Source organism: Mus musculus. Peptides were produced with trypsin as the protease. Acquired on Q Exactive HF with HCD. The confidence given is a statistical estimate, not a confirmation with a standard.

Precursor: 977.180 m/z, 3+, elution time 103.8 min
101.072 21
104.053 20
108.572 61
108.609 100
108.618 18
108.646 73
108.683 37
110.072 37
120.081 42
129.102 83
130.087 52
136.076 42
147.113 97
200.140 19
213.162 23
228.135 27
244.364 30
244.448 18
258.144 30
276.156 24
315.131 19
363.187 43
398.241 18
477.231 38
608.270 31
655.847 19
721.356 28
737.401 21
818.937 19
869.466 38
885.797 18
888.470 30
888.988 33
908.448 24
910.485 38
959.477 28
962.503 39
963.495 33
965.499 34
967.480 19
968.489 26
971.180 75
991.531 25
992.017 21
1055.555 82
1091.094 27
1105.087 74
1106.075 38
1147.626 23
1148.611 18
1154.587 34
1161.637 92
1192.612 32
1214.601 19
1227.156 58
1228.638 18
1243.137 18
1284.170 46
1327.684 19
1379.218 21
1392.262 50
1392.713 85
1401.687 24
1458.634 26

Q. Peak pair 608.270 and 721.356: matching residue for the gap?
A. A difference of 113.086 is observed; it matches leucine or isoleucine (L/I), residue mass 113.084.

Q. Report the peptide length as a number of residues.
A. A total of 26 residues.

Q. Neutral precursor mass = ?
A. Taking the proton mass 1.00728 off the m/z and then multiplying by 3 gives 2928.518 Da.

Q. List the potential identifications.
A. AENLGEVLRGDRIVNTPFQVLMNSEK [99%]

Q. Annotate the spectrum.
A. Q immonium 101.07 | M immonium 104.05 | F immonium 120.08 | y1-H2O 129.10 | y1-NH3 130.09 | y1 147.11 | internal NL-CO 200.14 | internal VL 213.16 | internal NL 228.14 | y2-H2O 258.14 | y2 276.16 | b3 315.13 | y3 363.19 | y4 477.23 | y5 608.27 | b12^2+ 655.85 | y6 721.36 | b15^2+ 818.94 | b16^2+ 869.47 | y15^2+ 888.47 | y24^3+ 910.49 | b9-NH3 965.50 | p-H2O^3+ 971.18 | b18^2+ 991.53 | b19^2+ 1055.56 | b20^2+ 1105.09 | b11 1154.59 | b21^2+ 1161.64 | y10 1192.61 | b22^2+ 1227.16 | y22-NH3^2+ 1243.14 | b23^2+ 1284.17 | b24^2+ 1327.68